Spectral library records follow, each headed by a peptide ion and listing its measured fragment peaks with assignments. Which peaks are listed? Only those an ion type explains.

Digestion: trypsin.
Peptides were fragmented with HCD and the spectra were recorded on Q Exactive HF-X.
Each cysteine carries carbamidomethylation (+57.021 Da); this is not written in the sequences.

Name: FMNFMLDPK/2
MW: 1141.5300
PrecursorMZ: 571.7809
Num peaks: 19
104.0546 10 immonium M
120.0827 87 immonium F
129.1043 21 y(1)-H2O
130.0881 8 y(1)-NH3
147.1150 18 y(1)
226.1584 12 y(2)-H2O
244.1692 100 y(2)
251.1248 79 a(2)
279.1201 27 b(2)
326.1754 6 int(LDP)
359.1996 8 y(3)
376.1386 3 b(3)-NH3
393.1646 25 b(3)
472.2877 5 y(4)
507.2379 4 int(FMLD)
603.3277 10 y(5)
750.3969 13 y(6)
847.4185 6 y(7)-NH3
864.4418 31 y(7)
Probability: 0.99